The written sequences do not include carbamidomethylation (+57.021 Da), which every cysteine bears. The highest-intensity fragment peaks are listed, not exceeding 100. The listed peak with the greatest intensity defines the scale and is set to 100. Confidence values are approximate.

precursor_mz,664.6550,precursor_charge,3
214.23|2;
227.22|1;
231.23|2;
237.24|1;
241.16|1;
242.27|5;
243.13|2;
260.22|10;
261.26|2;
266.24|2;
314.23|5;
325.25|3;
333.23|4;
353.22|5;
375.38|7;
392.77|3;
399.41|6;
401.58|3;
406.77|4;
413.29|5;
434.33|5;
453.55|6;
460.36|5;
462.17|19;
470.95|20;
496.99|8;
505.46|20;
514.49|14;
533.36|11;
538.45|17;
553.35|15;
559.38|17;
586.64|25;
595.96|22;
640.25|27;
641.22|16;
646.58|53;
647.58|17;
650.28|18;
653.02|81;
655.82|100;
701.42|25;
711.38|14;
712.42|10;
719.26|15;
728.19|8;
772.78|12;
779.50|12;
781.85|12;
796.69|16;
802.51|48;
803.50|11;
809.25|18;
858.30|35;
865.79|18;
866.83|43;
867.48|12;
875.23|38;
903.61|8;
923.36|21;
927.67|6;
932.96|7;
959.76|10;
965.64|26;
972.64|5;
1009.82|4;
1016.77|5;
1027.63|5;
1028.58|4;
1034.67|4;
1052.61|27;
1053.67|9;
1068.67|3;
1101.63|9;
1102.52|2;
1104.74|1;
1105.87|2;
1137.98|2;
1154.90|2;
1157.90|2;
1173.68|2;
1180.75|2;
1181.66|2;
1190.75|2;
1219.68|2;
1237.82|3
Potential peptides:
* KHFDLNGQSYTYYDLK, very high
Mods: none
Precursor error: +0.3 ppm
Share of listed intensity explained: 36%
Backbone bonds with an ion: 11 of 15
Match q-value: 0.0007
Organism: Staphylococcus aureus
Interpreted peaks: 242.27: y2-H2O; 260.22: y2; 266.24: b2; 375.38: y3; 406.77: b7(2+); 413.29: b3; 470.95: b8(2+); 505.46: b9-H2O(2+); 514.49: b9(2+); 538.45: y4; 595.96: b10(2+); 646.58: b11(2+); 701.42: y5; 728.19: b12(2+); 802.51: y6; 803.50: y6 M+1; 866.83: b14(2+); 965.64: y7; 1027.63: b9; 1028.58: b9 M+1; 1034.67: y8-H2O; 1052.61: y8; 1053.67: y8 M+1; 1180.75: y9; 1190.75: b10; 1237.82: y10

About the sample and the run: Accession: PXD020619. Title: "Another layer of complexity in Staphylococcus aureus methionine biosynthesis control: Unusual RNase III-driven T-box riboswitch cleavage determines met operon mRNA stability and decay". Sample: Staphylococcus aureus subsp. aureus str. Newman. Sample conditions: strain: Newman; material: cells; medium: chemically defined medium without methionine; treatment: methionine addition after methionine deprivation; dose: 10 mM methionine. enzyme=trypsin. Fragment masses are of low resolution, good to about 0.5 m/z.